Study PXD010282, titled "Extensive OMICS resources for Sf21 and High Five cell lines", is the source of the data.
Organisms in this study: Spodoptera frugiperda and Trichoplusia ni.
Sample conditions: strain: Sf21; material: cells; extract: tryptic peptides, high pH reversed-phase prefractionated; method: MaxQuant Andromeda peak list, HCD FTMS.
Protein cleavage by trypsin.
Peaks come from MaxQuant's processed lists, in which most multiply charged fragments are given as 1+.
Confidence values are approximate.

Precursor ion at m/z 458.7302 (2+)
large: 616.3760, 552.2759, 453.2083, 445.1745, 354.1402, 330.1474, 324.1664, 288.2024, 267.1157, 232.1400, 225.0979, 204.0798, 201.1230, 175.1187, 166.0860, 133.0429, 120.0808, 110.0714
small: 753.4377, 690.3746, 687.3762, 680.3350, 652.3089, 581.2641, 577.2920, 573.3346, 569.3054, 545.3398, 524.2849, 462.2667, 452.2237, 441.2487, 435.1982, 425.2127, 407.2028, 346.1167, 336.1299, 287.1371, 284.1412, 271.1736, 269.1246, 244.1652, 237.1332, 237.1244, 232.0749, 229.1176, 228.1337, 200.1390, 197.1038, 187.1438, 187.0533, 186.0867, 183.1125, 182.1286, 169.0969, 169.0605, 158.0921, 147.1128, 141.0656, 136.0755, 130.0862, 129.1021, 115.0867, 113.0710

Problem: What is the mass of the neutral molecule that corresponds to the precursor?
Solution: 915.446 Da, from (m/z − 1.00728) × 2.

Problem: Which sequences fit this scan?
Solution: VESHVQAF (confidence 0.98)

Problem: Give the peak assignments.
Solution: 120.0808 [imm(F)], 110.0714 [imm(H)], 166.0860 [y1], 453.2083 [b4], 201.1230 [a2], 324.1664 [int. SHV], 354.1402 [int. ESH], 552.2759 [b5], 425.2127 [a4], 336.1299 [int. ESH-H2O], 229.1176 [b2], 524.2849 [a5], 435.1982 [b4-H2O], 452.2237 [int. SHVQ], 680.3350 [b6], 237.1244 [y2]

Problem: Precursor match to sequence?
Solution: Calc. m/z 458.7298, error +0.9 ppm.